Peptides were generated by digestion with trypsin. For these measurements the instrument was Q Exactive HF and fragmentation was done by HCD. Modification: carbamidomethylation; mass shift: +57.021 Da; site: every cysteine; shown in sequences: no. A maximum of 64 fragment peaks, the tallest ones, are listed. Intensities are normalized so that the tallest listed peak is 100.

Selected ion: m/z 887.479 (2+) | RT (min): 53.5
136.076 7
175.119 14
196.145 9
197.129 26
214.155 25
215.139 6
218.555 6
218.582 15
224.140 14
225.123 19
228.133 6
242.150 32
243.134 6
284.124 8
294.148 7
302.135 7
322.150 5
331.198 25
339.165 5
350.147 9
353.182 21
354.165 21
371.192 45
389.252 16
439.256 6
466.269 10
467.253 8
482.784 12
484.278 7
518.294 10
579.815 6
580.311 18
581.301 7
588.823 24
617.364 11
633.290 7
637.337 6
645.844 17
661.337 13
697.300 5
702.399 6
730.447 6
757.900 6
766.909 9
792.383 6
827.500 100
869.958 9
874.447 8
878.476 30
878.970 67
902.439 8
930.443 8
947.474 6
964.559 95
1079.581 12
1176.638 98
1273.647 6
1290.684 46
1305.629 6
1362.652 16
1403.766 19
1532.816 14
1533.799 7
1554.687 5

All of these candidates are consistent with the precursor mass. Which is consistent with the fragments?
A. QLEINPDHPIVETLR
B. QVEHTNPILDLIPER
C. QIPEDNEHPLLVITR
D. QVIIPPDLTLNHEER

Answer: A
For the b and y ions, the match counts are 19 for A, 2 for B, 5 for C and 2 for D.

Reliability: 99%
Explained peaks:
y_1: 175.12
int(TL-H2O): 197.13
a_2: 214.16
int(TL): 215.14
b_2-H2O: 224.14
b_2-NH3: 225.12
int(IN): 228.13
b_2: 242.15
int(LE): 243.13
int(PDH): 350.15
b_3-H2O: 353.18
b_3-NH3: 354.17
b_3: 371.19
y_3: 389.25
int(PIVE): 439.26
b_4-H2O: 466.27
b_4-NH3: 467.25
y_8++: 482.78
b_4: 484.28
y_4: 518.29
y_10-H2O++: 579.82
b_5-H2O: 580.31
y_10++: 588.82
y_5: 617.36
y_11-NH3++: 637.34
y_11++: 645.84
y_6: 730.45
y_13-H2O++: 757.90
y_13++: 766.91
b_7-H2O: 792.38
y_7: 827.50
precursor-H2O++: 878.48
precursor-NH3++: 878.97
y_8: 964.56
y_9: 1079.58
y_10: 1176.64
y_11-NH3: 1273.65
y_11: 1290.68
y_12: 1403.77
y_13: 1532.82